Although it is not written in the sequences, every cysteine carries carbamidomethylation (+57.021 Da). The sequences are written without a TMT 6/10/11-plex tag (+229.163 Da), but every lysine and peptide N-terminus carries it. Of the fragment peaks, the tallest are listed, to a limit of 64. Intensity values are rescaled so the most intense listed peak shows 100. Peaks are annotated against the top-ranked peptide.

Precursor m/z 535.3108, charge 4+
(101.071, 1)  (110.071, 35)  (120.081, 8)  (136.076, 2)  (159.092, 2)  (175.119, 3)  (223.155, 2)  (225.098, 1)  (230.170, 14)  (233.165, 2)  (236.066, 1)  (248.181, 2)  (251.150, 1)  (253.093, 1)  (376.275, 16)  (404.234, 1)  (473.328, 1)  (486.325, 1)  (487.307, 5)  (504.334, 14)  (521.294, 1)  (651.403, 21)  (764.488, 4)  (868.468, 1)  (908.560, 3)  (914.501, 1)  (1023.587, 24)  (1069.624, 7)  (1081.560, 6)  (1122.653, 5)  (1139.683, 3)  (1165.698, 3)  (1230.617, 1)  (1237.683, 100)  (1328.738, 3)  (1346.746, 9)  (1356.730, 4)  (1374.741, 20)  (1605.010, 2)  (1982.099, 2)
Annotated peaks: 376.275 is y1 +K, 504.334 is y2 +Q, 651.403 is y3 +F, 764.488 is y4 +L, 404.234 is b2 +SS, 908.560 is b4 +FK, 1023.587 is b5 +D, 1122.653 is b6 +V, 1237.683 is b7 +D, 1374.741 is b8 +H, 486.325 is y2-H2O, 487.307 is y2-NH3, 1356.730 is b8-H2O, 1346.746 is a8, 223.155 is HL-CO internal, 225.098 is DH-CO internal, 251.150 is HL internal, 253.093 is DH internal, 101.071 is immonium Q, 110.071 is immonium H, 120.081 is immonium F, 230.170 is intact tag
Top hit: SSFKDVDHLFQK
Estimated confidence: 0.99
Other contenders: none found
Monoisotopic mass: 2137.2140 Da
Precursor mass error: +0.0 ppm
Matched intensity: 87%
Bonds covered: 9 of 11
Species: Homo sapiens
Precursor neutral mass: 2137.214 Da
Order taken from the database: S1-S2, F3-K4

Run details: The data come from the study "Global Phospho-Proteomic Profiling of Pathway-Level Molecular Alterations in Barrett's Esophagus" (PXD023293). The sample was taken from Homo sapiens. Sample details: material: esophageal biopsy; multiplexed: Barrett's esophagus, paired adjacent normal and non-Barrett's control biopsies. Cleaved with trypsin. Spectra were acquired on Q Exactive HF-X. Note that fragments of known charge are reported as if singly charged.